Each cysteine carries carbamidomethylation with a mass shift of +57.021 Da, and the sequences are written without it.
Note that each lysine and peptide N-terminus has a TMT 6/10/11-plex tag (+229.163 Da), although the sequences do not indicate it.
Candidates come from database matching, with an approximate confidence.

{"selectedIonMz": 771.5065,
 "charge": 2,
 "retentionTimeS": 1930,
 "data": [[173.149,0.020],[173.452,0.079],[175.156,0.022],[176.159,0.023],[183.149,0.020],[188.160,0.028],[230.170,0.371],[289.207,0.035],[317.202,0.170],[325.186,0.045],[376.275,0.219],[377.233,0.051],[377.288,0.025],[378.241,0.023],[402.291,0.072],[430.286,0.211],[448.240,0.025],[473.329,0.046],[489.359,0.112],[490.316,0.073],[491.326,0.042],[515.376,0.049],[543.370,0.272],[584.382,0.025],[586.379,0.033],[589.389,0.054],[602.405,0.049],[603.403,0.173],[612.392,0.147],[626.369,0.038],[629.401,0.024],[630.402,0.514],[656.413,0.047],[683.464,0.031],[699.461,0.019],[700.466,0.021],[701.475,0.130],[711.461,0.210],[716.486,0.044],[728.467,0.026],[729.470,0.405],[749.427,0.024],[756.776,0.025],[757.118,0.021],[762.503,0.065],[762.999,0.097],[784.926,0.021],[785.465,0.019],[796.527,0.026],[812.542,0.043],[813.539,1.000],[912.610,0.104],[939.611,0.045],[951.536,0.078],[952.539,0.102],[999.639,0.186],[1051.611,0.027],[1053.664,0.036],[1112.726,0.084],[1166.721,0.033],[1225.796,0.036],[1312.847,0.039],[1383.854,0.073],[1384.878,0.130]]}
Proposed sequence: SLLSVPINLK (0.99)
Modified residues: only the fixed ones
Chemical formula: C66[13C]8H130N14[15N]2O18
Error: +1.7 ppm
Cleavages seen: 9 of 9
Matched peaks: 376.275 (y1) | 489.359 (y2) | 603.403 (y3) | 716.486 (y4) | 813.539 (y5) | 912.610 (y6) | 999.639 (y7) | 1112.726 (y8) | 317.202 (b1) | 430.286 (b2) | 543.370 (b3) | 630.402 (b4) | 729.470 (b5) | 939.611 (b7) | 586.379 (y3-NH3) | 699.461 (y4-NH3) | 612.392 (b4-H2O) | 711.461 (b5-H2O) | 289.207 (a1) | 402.291 (a2) | 515.376 (a3) | 602.405 (a4) | 701.475 (a5) | 762.503 (precursor-H2O^2) | 325.186 (int(PIN)) | 230.170 (cleaved tag) | 762.999 (precursor-H2O^2+i)

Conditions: The sample originates from Arabidopsis thaliana. Liquid nitrogen grinding, urea lysis, TCA precipitation, trypsin digestion, TMT 6-plex labelling, high pH RP-HPLC into 18 fractions, nanoLC-MS/MS on Q Exactive with EASY-nLC 1000. Recorded for this sample: material: seedling. Protease used: trypsin. Fragmentation by HCD; spectra measured on Q Exactive.